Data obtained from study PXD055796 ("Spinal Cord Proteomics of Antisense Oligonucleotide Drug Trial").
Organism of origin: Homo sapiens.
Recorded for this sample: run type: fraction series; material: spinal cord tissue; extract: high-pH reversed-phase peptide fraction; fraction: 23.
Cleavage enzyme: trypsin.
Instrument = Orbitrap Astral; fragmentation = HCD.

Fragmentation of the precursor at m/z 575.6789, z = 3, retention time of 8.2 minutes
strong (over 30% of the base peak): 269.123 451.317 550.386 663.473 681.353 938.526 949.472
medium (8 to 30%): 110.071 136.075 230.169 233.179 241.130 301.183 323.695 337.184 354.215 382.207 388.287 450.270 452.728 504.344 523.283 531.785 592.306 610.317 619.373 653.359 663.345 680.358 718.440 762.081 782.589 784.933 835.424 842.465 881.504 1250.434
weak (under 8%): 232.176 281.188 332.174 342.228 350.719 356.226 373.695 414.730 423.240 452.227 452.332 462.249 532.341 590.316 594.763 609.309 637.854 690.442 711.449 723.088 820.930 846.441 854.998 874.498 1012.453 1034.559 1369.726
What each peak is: [(451.317, "y_1"), (550.386, "y_2"), (663.473, "y_3"), (523.283, "b_2"), (610.317, "b_3"), (681.353, "b_4"), (835.424, "b_6"), (949.472, "b_7"), (592.306, "b_3-H2O"), (663.345, "b_4-H2O"), (653.359, "a_4"), (269.123, "internal PGN"), (382.207, "internal PGNL")]
ID: (tmtpro)-SMSAPGNLLVK(tmtpro)
P(correct): 99%
Lower-ranked matches: none
Modifications: a TMTpro tag on the N-terminus and a TMTpro tag on K11; Elemental formula: C64[13C]14H135N15[15N]4O21S; Protein: Calcium/calmodulin-dependent protein kinase kinase 1 (CAMKK1, Q8N5S9)